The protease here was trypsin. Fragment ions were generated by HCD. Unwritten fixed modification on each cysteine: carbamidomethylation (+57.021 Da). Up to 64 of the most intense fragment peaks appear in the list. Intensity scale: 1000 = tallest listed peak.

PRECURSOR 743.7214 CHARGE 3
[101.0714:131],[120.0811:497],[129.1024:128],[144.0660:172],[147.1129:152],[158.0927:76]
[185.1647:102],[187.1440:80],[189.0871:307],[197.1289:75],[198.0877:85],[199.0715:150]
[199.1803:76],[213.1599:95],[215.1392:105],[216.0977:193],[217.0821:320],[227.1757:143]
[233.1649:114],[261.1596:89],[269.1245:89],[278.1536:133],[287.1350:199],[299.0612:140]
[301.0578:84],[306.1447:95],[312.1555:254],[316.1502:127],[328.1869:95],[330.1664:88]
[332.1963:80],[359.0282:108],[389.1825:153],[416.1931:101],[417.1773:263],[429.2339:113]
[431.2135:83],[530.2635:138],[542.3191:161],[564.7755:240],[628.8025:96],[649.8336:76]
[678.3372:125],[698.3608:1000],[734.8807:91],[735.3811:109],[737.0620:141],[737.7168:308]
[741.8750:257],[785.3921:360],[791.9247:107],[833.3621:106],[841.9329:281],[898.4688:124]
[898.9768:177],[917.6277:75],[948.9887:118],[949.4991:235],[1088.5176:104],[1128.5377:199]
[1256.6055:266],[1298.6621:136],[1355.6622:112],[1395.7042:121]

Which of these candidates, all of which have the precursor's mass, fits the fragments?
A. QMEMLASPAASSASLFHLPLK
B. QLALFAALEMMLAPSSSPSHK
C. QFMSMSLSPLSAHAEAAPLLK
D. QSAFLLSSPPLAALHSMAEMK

D
b and y ions matched to peaks: 1 for A, 1 for B, 2 for C and 14 for D.

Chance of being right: 0.99
Assignments: y1 +K at 147.1129, y2 +M at 278.1536, y7 at 833.3621, y10 +AAL at 1088.5176, y12 +PL at 1298.6621, y12^2+ at 649.8336, y13 +P at 1395.7042, y13^2+ at 698.3608, y14^2+ +S at 741.8750, y15^2+ +S at 785.3921, y16^2+ +L at 841.9329, y17^2+ +L at 898.4688, b2 +QS at 216.0977, b3 +A at 287.1350, y1-H2O at 129.1024, y3-H2O at 389.1825, b2-H2O at 198.0877, b2-NH3 at 199.0715, b3-H2O at 269.1245, b4-H2O at 416.1931, b4-NH3 at 417.1773, b5-NH3 at 530.2635, a1 at 101.0714, p-H2O^3+ at 737.7168, int. LL-CO at 199.1803, int. LL at 227.1757, int. FL-CO at 233.1649, int. FL at 261.1596, int. SAF at 306.1447, int. AFL at 332.1963, Imm-F at 120.0811, y17^2+ iso1 at 898.9768